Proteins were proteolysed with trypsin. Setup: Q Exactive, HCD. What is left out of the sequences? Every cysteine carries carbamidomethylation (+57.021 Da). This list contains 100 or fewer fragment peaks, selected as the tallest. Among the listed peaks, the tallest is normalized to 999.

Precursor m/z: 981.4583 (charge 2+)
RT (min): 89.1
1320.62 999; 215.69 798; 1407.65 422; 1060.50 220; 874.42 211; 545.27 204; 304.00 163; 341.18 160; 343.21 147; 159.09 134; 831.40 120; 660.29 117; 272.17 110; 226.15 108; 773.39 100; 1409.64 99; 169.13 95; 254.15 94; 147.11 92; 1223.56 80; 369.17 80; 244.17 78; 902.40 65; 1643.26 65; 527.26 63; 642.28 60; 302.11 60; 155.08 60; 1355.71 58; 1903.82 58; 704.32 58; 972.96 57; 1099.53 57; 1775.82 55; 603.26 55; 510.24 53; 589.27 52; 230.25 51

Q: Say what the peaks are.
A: 272.17 -> y_2, 343.21 -> y_3, 545.27 -> y_5, 660.29 -> y_6, 773.39 -> y_7, 874.42 -> y_8, 1060.50 -> y_9, 1223.56 -> y_10, 1320.62 -> y_11, 1407.65 -> y_12, 704.32 -> y_12(2+), 1775.82 -> y_16, 302.11 -> b_2, 642.28 -> b_6, 902.40 -> b_8, 527.26 -> y_5-H2O, 972.96 -> precursor-NH3(2+), 155.08 -> int GP, 254.15 -> int GPV, 341.18 -> int GPVS, 369.17 -> int DGPV, 159.09 -> imm(W)

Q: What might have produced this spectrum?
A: {"WDGPVSPYWTLDSDAPR": "confident, 99%"}